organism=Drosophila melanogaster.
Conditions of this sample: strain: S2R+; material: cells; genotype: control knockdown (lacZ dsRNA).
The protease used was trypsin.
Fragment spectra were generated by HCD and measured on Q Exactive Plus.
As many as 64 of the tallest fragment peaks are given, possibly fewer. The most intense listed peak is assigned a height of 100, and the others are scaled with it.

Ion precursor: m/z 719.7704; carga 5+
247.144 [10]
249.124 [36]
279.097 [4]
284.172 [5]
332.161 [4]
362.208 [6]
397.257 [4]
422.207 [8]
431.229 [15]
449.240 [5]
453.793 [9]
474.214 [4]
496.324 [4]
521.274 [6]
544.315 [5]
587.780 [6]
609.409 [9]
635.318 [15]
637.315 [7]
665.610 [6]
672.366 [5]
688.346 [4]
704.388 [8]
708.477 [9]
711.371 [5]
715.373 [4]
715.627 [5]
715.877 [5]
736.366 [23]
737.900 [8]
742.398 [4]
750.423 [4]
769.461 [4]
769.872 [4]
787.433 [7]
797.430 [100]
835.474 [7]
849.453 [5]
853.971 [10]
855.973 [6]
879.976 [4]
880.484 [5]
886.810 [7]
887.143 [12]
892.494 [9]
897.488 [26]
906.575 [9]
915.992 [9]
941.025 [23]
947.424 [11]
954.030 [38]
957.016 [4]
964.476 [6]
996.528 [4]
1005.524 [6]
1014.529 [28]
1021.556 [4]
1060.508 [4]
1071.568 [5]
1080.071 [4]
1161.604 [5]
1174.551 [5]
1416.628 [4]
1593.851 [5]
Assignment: ATNLRM[+15.9949]DELNVYDVEFLHGC[+125.0477]LNPTVIVIHK (confidence 90%)
Elemental formula: C160H252N42O48S2; Calculated mass: 3593.8011 Da; Backbone bonds with an ion: 11 of 29; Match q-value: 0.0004
Peak identities: y2 at 284.17, y3 at 397.26, y8^2+ at 453.79, b8^2+ at 474.21, y4 at 496.32, b10^2+ at 587.78, y5 at 609.41, b11^2+ at 637.32, y6 at 708.48, y8 at 906.58, b8 at 947.42, b9 at 1060.51, y18-NH3^2+ at 1071.57, y18^2+ at 1080.07, y19^2+ at 1161.60, b10 at 1174.55